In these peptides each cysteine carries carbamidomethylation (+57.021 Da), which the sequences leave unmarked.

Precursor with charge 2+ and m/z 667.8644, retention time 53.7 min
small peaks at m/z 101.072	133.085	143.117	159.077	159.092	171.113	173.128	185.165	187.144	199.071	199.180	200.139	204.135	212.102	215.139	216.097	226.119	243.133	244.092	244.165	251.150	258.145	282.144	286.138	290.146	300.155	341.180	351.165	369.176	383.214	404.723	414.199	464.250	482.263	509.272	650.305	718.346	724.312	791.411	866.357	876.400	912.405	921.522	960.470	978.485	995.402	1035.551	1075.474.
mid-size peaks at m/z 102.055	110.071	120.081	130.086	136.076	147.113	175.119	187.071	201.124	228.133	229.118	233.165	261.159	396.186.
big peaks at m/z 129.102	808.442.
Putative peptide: EGLNLPSQLAHR
Certainty: near certain
Modifications: none
Elemental formula: C57H95N19O18
Monoisotopic mass: 1333.7102 Da
Error: +3.0 ppm
Matched intensity: 35%
From protein: Replication factor C subunit 3 (RFC3, P40938)
Protein positions: 203-214
Precursor neutral mass: 1333.714 Da
Order taken from the database: E1-G2, P6-L9, A10-H11
Labelled peaks: immonium Q (101.072), a1 (102.055), immonium H (110.071), a2 (159.077), y1 (175.119), b2 (187.071), b3-H2O (282.144), b3 (300.155), y3 (383.214), b4-H2O (396.186), y7^2 (404.723), b4 (414.199), b5-H2O (509.272), y7-NH3 (791.411), y7 (808.442), y8 (921.522)

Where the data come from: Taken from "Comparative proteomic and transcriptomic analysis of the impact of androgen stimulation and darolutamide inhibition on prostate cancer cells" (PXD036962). Species: Homo sapiens. Experimental condition: strain: VCaP; material: prostate cancer cell line. Protease for the digest: trypsin. The instrument was Q Exactive Plus, and the fragmentation method was HCD.